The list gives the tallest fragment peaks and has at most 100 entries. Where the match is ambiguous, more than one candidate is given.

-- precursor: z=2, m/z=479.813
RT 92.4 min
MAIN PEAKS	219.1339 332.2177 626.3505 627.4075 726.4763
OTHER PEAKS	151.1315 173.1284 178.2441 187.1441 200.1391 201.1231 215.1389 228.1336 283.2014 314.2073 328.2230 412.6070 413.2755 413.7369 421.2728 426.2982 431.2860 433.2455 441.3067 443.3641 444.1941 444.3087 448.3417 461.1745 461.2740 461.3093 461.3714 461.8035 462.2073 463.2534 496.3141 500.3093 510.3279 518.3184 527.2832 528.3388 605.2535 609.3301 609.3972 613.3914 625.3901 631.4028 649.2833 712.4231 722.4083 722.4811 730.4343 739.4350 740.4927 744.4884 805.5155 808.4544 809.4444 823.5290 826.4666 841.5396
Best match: TLILSVLTV
Certainty: 99%
Backbone bonds with an ion: 7 of 8 | Protein match: Translocating chain-associated membrane protein 1 (TRAM1, Q15629) | Protein positions: 264-272 | Protein's organism: Homo sapiens | Neutral mass: 957.611 Da
Peak annotations: 187.1441 = a2, 201.1231 = y2-H2O, 215.1389 = b2, 219.1339 = y2, 314.2073 = y3-H2O, 328.2230 = b3, 332.2177 = y3, 413.2755 = y4-H2O, 431.2860 = y4, 441.3067 = b4, 500.3093 = y5-H2O, 510.3279 = b5-H2O, 518.3184 = y5, 528.3388 = b5, 609.3972 = b6-H2O, 613.3914 = y6-H2O, 627.4075 = b6, 631.4028 = y6, 722.4811 = b7-H2O, 726.4763 = y7-H2O, 740.4927 = b7, 744.4884 = y7, 823.5290 = b8-H2O, 841.5396 = b8

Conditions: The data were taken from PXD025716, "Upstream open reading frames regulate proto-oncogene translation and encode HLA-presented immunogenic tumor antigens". The sample was prepared from Homo sapiens. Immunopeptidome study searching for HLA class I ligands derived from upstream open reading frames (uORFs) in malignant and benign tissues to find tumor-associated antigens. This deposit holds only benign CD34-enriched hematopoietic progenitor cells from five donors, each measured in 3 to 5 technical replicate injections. Experimental condition: material: CD34-enriched hematopoietic progenitor cells from mobilized blood; clinical group: benign (no hematological malignancy); extract: HLA class I peptides (W6/32 immunoaffinity); method: nano-LC-MS/MS, Orbitrap Fusion Lumos, CID, positive. Digestion: none; peptides measured without protease treatment. Tandem mass spectra were obtained by CID.